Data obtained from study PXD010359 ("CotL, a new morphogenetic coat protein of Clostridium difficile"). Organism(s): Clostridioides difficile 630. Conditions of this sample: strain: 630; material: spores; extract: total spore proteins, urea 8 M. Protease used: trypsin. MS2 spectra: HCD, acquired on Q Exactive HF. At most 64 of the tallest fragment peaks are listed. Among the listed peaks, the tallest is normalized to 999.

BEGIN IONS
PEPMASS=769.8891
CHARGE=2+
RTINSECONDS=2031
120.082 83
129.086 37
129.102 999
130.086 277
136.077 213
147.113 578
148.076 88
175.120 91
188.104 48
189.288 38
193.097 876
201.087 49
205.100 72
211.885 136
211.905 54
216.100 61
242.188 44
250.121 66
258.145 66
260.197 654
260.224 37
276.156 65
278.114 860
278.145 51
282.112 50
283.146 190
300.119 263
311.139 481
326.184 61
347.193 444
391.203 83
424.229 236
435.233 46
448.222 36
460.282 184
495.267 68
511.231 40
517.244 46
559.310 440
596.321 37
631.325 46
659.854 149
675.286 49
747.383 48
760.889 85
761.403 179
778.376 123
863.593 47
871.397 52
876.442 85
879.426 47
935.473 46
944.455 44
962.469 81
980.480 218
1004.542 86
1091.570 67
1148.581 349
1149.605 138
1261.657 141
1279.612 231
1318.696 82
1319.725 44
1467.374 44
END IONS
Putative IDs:
* (+57.02)-YGLGSKDTTPSDIK - likely, 80%
Peak assignments:
y1+: 147.113
y2+: 260.197
y5+: 559.310
y7+: 761.403
y8+: 876.442
y9+: 1004.542
y10+: 1091.570
y11+: 1148.581
y12+: 1261.657
y12++: 631.325
y13+: 1318.696
y13++: 659.854
b2+: 278.114
b3+: 391.203
b4+: 448.222
b7+: 778.376
b8+: 879.426
b9+: 980.480
y1-H2O+: 129.102
y1-NH3+: 130.086
y2-H2O+: 242.188
b5-H2O+: 517.244
b9-H2O+: 962.469
a1+: 193.097
a2+: 250.121
parent-H2O++: 760.889
int. LGS: 258.145
int. PSD-H2O: 282.112
int. PSD: 300.119
Y immonium: 136.077